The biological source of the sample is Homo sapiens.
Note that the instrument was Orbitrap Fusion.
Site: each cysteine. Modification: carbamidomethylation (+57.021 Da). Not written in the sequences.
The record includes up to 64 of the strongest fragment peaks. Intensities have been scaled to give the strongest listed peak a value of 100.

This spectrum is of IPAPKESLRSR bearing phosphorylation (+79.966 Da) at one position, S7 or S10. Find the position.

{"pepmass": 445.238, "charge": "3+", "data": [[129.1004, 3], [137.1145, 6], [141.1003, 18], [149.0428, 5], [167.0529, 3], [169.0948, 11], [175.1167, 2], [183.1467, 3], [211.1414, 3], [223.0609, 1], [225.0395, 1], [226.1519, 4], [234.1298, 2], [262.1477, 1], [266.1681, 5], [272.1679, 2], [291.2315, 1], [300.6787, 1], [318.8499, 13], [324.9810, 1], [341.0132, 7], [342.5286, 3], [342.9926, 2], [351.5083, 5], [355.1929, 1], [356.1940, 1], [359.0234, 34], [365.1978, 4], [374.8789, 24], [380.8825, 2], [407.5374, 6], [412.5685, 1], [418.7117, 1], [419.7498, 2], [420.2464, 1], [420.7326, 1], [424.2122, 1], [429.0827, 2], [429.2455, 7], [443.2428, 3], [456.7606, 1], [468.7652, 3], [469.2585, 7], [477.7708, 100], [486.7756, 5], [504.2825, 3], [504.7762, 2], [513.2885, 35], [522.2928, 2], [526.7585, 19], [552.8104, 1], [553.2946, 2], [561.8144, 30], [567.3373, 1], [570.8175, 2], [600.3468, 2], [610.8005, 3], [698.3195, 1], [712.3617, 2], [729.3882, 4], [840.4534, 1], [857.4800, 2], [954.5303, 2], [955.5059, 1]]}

Result: site S7, IPAPKES(+79.97)LRSR. Putting the modification on S7 matches y2+ at 262.1477 and y4++ at 266.1681; putting it on S10 does not.

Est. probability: 95%
Identified fragments: y1+ at 175.12, y2+ at 262.15, y4++ at 266.17, y5+ at 698.32, y8++ at 526.76, y8+++ at 351.51, y10++ at 610.80, y10+++ at 407.54, b2+ at 211.14, y5-H3PO4+ at 600.35, y5-H3PO4++ at 300.68, y6-H3PO4+ at 729.39, y6-H3PO4++ at 365.20, y7-H3PO4+ at 857.48, y7-H3PO4++ at 429.25, y8-H3PO4+ at 954.53, y8-H3PO4++ at 477.77, y9-H3PO4++ at 513.29, y10-H3PO4++ at 561.81, a2+ at 183.15, precursor-H3PO4+++ at 412.57, int PA-CO at 141.10, int PA at 169.09, int PK at 226.15, int PKE at 355.19